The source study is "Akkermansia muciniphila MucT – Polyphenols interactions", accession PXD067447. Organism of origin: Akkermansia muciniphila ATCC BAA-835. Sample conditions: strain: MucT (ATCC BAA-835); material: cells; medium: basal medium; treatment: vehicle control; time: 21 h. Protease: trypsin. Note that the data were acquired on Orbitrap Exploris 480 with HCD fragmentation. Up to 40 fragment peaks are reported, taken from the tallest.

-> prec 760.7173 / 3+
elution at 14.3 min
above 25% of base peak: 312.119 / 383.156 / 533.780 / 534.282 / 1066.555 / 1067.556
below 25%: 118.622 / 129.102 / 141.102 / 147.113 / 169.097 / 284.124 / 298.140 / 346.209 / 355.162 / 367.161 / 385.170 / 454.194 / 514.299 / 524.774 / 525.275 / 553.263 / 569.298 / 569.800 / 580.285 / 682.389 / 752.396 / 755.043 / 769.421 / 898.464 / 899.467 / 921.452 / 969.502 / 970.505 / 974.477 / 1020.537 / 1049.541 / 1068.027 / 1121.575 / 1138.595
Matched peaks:
- 147.113: y1 +K
- 1121.575: y9
- 580.285: b11^2+
- 974.477: b18^2+
- 129.102: y1-H2O
- 755.043: p-NH3^3+
Possible identities:
  RNTMSQGAGKQPSDRYVAWK (confidence 60%)
Precursor neutral mass: 2279.130 Da